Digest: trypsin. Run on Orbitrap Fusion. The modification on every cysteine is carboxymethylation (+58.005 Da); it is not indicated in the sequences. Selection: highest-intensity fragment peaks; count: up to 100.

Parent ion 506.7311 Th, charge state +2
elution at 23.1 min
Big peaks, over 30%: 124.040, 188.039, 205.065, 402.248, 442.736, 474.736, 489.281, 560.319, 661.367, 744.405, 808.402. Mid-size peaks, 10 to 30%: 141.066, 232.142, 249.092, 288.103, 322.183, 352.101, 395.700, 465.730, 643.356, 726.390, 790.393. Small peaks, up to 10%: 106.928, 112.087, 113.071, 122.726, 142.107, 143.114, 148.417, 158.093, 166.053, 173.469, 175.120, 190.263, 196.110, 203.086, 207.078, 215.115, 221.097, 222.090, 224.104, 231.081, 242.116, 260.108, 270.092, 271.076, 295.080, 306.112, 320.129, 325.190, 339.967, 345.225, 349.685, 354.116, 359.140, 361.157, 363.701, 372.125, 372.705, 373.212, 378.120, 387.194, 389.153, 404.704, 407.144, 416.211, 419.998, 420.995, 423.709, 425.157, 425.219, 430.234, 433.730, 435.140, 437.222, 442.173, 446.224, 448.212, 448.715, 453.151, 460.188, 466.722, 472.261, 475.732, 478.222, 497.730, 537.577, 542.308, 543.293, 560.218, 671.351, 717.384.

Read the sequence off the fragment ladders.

Neutral precursor mass: 1011.448 Da, from m/z 506.7311 at charge 2+.

y ladder from the C-terminus, baseline water + proton = 19.018:
y1 175.120: +156.102 = R
y2 232.142: +57.022 = G
y3 345.225: +113.083 = L/I
y4 402.248: +57.023 = G
y5 489.281: +87.033 = S
y6 560.319: +71.038 = A
y7 661.367: +101.048 = T
y8 808.402: +147.035 = M(+15.99)
Last y ion to whole peptide (MH+): 204.05 = possibly G + M(+15.99)

The b ions, taken from the N-terminus, build up from a proton (1.007):
b2 205.065: +204.058 = possibly G + M(+15.99)
b3 352.101: +147.036 = M(+15.99)
b4 453.151: +101.050 = T

So far the sequence reads {204.058}M(+15.99)TASGLGR, with masses in place of the unread parts. Mass does not tell L from I, so L stands for either.

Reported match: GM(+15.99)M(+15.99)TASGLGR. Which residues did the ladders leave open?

204.058: GM(+15.99), 204.057 by calculation
The peptide's calculated mass is 1011.448 Da.

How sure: 0.99
Fragment matches:
112.087	immonium R-NH3
141.066	b2-CH4SO
158.093	y1-NH3
175.120	y1
205.065	b2
215.115	y2-NH3
221.097	int M(+15.99)T-CO
231.081	int M(+15.99)T-H2O
232.142	y2
249.092	int M(+15.99)T
288.103	b3-CH4SO
295.080	int M(+15.99)M(+15.99)
320.129	int M(+15.99)TA
322.183	y7-H2O^2+
345.225	y3
352.101	b3
372.705	y8-CH4SO^2+
389.153	b4-CH4SO
395.700	y8-H2O^2+
402.248	y4
404.704	y8^2+
425.157	a4
435.140	b4-H2O
446.224	y9-CH4SO^2+
453.151	b4
460.188	b5-CH4SO
474.736	prec-CH4SO^2+
478.222	y9^2+
489.281	y5
497.730	prec-H2O^2+
542.308	y6-H2O
543.293	y6-NH3
560.319	y6
643.356	y7-H2O
661.367	y7
744.405	y8-CH4SO
790.393	y8-H2O
808.402	y8